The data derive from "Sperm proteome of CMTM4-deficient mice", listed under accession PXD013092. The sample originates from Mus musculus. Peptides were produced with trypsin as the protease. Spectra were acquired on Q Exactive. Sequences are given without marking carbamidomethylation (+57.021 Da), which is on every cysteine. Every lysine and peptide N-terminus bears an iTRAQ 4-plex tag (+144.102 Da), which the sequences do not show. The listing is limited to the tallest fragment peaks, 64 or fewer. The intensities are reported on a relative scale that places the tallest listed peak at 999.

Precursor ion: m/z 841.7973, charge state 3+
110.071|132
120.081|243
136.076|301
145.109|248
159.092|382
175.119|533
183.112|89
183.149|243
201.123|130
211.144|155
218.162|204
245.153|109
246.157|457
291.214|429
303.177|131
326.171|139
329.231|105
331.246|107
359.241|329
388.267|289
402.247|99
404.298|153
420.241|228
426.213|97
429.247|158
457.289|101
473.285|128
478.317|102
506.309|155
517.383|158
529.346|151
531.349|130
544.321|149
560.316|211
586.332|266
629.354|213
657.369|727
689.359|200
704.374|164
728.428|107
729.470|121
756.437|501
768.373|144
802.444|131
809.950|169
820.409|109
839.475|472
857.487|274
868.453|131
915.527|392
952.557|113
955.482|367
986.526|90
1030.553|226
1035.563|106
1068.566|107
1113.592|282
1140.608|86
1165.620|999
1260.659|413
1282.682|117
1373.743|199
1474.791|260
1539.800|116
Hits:
1) LAQEAVTLSTSLPLSSSSSVFVR: confident, 99%
Modifications: only the fixed ones | Chemical formula: C108[13C]3H187N28[15N]O37 | Error: -0.5 ppm | Matched intensity: 37% | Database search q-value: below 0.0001 | Protein: Dual E2 ubiquitin-conjugating enzyme/E3 ubiquitin-protein ligase BIRC6 (Birc6, O88738) | Neutral mass: 2522.370 Da | Order taken from the database: L1-A2, L8-L12, S16-V22
Peak identities:
110.071|132 ?
120.081|243 imm(F)
136.076|301 ?
145.109|248 tag ion
159.092|382 ?
175.119|533 y1
183.112|89 ?
183.149|243 ?
201.123|130 ?
211.144|155 ?
218.162|204 ?
245.153|109 ?
246.157|457 ?
291.214|429 ?
303.177|131 ?
326.171|139 ?
329.231|105 b2
331.246|107 ?
359.241|329 ?
388.267|289 ?
402.247|99 ?
404.298|153 ?
420.241|228 ?
426.213|97 y8-NH3++
429.247|158 ?
457.289|101 b3
473.285|128 ?
478.317|102 ?
506.309|155 ?
517.383|158 ?
529.346|151 ?
531.349|130 ?
544.321|149 ?
560.316|211 ?
586.332|266 b4
629.354|213 ?
657.369|727 b5
689.359|200 ?
704.374|164 ?
728.428|107 ?
729.470|121 ?
756.437|501 b6
768.373|144 ?
802.444|131 ?
809.950|169 ?
820.409|109 ?
839.475|472 b7-H2O
857.487|274 b7
868.453|131 y8
915.527|392 ?
952.557|113 b8-H2O
955.482|367 y9
986.526|90 ?
1030.553|226 ?
1035.563|106 ?
1068.566|107 y10
1113.592|282 ?
1140.608|86 ?
1165.620|999 y11
1260.659|413 ?
1282.682|117 ?
1373.743|199 ?
1474.791|260 ?
1539.800|116 ?